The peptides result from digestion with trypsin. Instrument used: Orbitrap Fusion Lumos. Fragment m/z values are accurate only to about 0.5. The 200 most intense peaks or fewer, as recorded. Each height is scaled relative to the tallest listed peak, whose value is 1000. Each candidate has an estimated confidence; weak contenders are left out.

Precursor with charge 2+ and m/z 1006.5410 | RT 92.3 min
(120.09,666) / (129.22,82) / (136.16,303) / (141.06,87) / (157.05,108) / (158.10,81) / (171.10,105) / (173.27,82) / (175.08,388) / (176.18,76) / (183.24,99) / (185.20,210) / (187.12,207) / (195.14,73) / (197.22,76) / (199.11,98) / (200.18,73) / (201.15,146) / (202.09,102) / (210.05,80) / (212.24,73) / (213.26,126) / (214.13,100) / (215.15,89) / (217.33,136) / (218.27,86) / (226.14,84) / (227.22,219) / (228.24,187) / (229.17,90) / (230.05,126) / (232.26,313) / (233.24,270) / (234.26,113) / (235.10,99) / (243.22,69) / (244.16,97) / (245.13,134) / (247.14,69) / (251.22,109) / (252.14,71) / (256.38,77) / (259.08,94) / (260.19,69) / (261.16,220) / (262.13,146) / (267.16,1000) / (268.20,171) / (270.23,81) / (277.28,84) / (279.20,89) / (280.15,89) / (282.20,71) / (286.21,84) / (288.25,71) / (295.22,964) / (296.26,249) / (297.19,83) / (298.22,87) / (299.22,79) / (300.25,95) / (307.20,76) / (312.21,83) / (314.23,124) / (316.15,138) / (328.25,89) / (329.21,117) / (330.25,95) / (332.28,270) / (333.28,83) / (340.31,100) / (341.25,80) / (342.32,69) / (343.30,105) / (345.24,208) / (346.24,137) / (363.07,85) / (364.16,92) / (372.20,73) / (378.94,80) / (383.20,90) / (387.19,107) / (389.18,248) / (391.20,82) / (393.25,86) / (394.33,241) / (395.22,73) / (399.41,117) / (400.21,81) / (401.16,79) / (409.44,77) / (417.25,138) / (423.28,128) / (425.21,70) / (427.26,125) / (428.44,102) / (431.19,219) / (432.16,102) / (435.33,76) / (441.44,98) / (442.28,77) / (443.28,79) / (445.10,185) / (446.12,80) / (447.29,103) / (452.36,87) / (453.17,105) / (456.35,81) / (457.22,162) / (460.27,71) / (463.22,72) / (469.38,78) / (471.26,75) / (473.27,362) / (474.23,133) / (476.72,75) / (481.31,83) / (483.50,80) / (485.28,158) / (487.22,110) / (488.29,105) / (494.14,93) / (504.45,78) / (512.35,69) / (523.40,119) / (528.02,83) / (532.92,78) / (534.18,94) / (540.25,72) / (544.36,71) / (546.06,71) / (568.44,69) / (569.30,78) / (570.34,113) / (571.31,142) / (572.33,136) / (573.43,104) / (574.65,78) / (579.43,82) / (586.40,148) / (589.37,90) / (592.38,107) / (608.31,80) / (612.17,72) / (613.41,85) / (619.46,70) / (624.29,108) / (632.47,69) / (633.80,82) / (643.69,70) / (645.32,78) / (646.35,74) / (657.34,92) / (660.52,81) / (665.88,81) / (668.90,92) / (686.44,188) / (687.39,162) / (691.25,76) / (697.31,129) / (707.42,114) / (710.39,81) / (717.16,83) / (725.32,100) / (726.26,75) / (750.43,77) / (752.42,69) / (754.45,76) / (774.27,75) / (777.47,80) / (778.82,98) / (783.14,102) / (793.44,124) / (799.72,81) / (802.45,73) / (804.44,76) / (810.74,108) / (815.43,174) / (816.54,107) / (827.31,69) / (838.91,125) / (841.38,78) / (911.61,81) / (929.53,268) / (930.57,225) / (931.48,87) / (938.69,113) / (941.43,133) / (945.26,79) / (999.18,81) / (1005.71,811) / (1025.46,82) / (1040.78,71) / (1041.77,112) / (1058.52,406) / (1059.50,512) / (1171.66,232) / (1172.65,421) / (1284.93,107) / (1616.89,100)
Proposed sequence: RATIGDQVMPGDVVKVNGR (confidence 75%)
Precursor neutral mass: 2011.067 Da
Ion assignments: y1 = 175.08, y2 = 232.26, y4 = 445.10, y10 = 1040.78, y11 = 1171.66, b3 = 329.21, b8 = 841.38, y3-H2O = 328.25, y4-H2O = 427.26, y7-NH3 = 754.45, b2-H2O = 210.05, b3-NH3 = 312.21, b4-NH3 = 425.21, b5-H2O = 481.31, b7-NH3 = 725.32, a1 = 129.22, a5 = 471.26, a6 or y11^2 = 586.40